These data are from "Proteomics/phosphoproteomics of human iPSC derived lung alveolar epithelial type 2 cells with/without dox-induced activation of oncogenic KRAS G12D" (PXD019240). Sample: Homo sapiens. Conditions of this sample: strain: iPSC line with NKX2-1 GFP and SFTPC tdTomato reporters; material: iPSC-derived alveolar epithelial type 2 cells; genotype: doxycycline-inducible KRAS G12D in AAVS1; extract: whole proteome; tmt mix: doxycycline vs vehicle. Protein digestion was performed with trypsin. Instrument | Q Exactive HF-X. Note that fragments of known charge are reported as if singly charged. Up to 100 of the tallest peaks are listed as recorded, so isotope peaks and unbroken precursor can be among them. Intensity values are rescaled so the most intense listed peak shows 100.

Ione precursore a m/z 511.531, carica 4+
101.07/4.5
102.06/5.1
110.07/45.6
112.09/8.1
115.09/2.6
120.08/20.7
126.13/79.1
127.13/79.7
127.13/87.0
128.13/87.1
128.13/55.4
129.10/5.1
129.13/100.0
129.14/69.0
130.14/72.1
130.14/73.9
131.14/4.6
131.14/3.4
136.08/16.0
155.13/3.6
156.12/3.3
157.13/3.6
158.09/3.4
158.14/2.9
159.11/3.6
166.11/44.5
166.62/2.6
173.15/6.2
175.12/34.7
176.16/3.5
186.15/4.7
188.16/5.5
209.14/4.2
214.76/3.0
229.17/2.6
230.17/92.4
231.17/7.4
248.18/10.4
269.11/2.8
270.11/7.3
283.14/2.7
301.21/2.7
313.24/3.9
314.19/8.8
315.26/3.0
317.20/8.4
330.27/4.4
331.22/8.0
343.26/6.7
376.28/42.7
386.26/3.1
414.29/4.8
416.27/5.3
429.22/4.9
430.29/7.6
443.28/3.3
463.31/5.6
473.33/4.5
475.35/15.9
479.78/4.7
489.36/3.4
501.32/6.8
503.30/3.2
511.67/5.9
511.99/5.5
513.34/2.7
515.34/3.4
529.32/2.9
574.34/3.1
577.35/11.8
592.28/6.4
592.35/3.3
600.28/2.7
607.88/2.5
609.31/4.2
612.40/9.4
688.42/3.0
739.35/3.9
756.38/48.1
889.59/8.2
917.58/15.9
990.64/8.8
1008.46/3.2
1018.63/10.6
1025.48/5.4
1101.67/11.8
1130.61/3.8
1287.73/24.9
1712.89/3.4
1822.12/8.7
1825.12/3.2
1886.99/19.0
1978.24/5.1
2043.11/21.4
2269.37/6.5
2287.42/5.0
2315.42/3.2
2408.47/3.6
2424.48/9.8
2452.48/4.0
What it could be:
* (tmt)-SVSGK(tmt)TPGDFYDRR (near certain)
Matched intensity: 75%
Protein match: Girdin (CCDC88A, Q3V6T2)
Residues: 1734-1747
Organism: Homo sapiens
Residues the ladder does not order: G4-K5, P7-D9, Y11-D12
Marked peaks:
y1: 175.12
y2: 331.22
y2++: 166.11
y4: 609.31
y5: 756.38
y8: 1025.48
b1: 317.20
b2: 416.27
b3: 503.30
b5: 917.58
b6: 1018.63
b9: 1287.73
b12: 1712.89
y1-NH3: 158.09
y2-NH3: 314.19
y3-NH3: 429.22
y4-NH3: 592.28
y5-NH3: 739.35
y8-NH3: 1008.46
a5: 889.59
a6: 990.64
precursor: 2043.11
internal PGD: 270.11
R-NH3 immonium: 112.09
F immonium: 120.08
Y immonium: 136.08
cleaved tag: 230.17
reporter: 126.13
reporter: 127.13
reporter: 127.13
reporter: 128.13
reporter: 128.13
reporter: 129.13
reporter: 129.14
reporter: 130.14
reporter: 130.14
reporter: 131.14
reporter: 131.14
y2++ isotope: 166.62
cleaved tag isotope: 231.17